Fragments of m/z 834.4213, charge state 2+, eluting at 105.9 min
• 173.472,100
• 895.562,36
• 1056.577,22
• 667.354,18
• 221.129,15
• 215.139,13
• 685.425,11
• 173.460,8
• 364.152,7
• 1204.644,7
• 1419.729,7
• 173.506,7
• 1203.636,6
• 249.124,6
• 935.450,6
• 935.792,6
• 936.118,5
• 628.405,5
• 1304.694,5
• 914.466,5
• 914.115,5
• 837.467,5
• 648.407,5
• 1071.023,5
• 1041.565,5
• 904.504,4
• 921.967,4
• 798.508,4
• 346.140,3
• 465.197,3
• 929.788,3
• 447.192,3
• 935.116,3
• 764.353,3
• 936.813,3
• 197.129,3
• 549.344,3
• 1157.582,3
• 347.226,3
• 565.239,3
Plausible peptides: {"TFDTFC(+58.01)PLGPALVTK": "99%"}
Modifications: carboxymethylation on C6 | Error: +0.2 ppm | Bonds covered: 9 of 14 | Stretches of unproven order: T1-F2, P10-L12, V13-K15
Interpreted peaks: a2 at 221.129, b2 at 249.124, b3-H2O at 346.140, y3 at 347.226, b3 at 364.152, b4-H2O at 447.192, b4 at 465.197, int. PLGPAL at 549.344, y6 at 628.405, y7 at 685.425, y8 at 798.508, y9 at 895.562, y10 at 1056.577, y11 at 1203.636, y11+i at 1204.644, y12 at 1304.694, y13 at 1419.729

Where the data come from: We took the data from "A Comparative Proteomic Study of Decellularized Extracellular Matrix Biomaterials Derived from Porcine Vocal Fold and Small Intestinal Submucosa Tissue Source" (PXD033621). Taxonomy: Sus scrofa. enzyme=trypsin. MS/MS acquired on Orbitrap Fusion.